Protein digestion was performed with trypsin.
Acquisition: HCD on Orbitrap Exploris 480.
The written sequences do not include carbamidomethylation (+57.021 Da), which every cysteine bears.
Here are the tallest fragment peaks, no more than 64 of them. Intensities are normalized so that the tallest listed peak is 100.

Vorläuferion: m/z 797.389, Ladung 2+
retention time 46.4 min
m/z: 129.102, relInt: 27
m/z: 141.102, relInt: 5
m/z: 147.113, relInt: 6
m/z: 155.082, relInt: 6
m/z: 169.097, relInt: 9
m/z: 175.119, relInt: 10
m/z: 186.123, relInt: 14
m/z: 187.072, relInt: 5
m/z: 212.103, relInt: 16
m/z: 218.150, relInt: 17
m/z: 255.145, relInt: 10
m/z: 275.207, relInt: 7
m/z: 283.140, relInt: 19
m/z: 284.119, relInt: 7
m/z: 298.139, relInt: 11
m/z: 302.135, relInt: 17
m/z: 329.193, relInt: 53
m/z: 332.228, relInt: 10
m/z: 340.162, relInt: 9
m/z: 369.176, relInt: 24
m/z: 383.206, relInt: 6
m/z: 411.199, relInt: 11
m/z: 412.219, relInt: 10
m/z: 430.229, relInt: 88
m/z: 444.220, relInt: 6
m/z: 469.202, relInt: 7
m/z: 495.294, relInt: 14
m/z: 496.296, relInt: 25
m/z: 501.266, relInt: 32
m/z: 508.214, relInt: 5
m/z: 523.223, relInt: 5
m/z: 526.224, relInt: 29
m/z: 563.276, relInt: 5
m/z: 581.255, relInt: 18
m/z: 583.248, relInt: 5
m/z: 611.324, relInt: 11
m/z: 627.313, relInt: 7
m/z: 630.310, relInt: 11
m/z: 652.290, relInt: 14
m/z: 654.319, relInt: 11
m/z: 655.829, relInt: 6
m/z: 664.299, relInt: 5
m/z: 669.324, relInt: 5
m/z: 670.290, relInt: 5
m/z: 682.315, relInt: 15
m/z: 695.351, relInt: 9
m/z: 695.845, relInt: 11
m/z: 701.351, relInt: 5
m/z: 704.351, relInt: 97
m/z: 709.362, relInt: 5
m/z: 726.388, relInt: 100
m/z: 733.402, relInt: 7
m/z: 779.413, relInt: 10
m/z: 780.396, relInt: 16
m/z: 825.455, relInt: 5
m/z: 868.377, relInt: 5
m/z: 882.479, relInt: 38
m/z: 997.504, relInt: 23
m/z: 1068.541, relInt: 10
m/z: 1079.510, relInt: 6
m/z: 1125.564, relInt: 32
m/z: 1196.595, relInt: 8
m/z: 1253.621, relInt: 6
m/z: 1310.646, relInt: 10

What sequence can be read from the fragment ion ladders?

The precursor sits at m/z 797.389 with charge 2+, so the neutral mass is 1592.763 Da.

Stepping through the y ions from the C-terminus, beginning from water plus a proton (19.018):
y1 175.119: +156.101 = R
y3 329.193: +154.074 = perhaps G + P (order unknown)
y4 444.220: +115.027 = D
y? 726.388: +282.168 = a gap, not read here
y? 825.455: +99.067 = V
y? 882.479: +57.024 = G
y? 997.504: +115.025 = D
y? 1068.541: +71.037 = A
y? 1125.564: +57.023 = G
y? 1196.595: +71.031 = A
y? 1253.621: +57.026 = G
y? 1310.646: +57.025 = G
MH+ minus the last y ion: 283.12 = perhaps P + W (order unknown)

Stepping through the b ions from the N-terminus, beginning from a proton (1.007):
b? 187.072: +186.065 = perhaps W, or A + D, or E + G (order unknown)
b? 469.202: +282.130 = a gap, not read here
b? 526.224: +57.022 = G
b? 868.377: +342.153 = a gap, not read here

The complement of y 1310.646 lies 97.06 from b 187.072: P

These singly charged ions give only part of the sequence: <gap 186.065>PGGAGADGV<gap 282.168>D<gap 154.074>R.

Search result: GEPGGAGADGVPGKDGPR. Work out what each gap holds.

GE weighs 186.064, for the gap of 186.065.
PGK weighs 282.169, for the gap of 282.168.
GP weighs 154.074, for the gap of 154.074.
Total: 1592.754 Da calculated, 1592.763 Da from the precursor.

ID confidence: good
Peak identities:
y7	726.388
y16^2	704.351
y3	329.193
y9	882.479
y12	1125.564
b7	526.224
int. DGVP	369.176
y10	997.504
int. PGGA	283.140
int. PGG	212.103
int. GK	186.123
int. PGGAGA	411.199
y6-H2O	611.324
y11	1068.541
y2-NH3	255.145
y15	1310.646
y1	175.119
y16-H2O^2	695.351
int. PGGAG	340.162
y13	1196.595
y14^2	627.313
b6	469.202
y15^2	655.829
int. PG	155.082
y14	1253.621
y4	444.220
b11	868.377
b2	187.072
y7-NH3	709.362
b7-H2O	508.214
y8	825.455